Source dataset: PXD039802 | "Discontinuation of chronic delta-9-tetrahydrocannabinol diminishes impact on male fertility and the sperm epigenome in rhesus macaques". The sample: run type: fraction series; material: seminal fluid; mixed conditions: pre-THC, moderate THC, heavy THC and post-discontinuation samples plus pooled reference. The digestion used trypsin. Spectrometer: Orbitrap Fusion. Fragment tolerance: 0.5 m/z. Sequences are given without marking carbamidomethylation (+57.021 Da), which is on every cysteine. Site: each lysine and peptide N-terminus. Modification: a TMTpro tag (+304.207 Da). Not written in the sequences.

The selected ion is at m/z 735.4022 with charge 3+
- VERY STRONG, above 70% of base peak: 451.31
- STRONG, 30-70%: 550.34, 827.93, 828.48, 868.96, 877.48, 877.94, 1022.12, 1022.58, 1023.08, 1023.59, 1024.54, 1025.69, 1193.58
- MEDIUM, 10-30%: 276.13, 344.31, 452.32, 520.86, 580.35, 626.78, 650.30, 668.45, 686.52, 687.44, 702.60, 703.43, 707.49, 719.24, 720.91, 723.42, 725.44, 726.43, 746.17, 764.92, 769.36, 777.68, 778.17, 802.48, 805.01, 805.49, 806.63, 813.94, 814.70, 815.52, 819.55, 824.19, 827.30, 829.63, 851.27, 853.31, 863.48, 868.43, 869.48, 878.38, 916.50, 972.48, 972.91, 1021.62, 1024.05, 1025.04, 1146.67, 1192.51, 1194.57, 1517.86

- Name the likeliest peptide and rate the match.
  YSIFTTEQQDHVK
Confidence in the match: confident, 99%

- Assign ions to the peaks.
  y3^2: 344.31
y1: 451.31
y1 M+1: 452.32
y2: 550.34
b3-H2O: 650.30
b3: 668.45
y9-H2O^2: 686.52
y3: 687.44
y10^2: 769.36
y4: 802.48
b11^2: 827.93
y12^2: 868.96
b12^2: 877.48
b5: 916.50
b7: 1146.67
b10: 1517.86

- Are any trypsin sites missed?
  Missed sites: 0.

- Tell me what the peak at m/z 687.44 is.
  The peak at m/z 687.44 is assigned to y3, which represents the last 3 residues (HVK), charge 1+.

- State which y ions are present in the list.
  y1, y2, y3, y4, y10 and y12.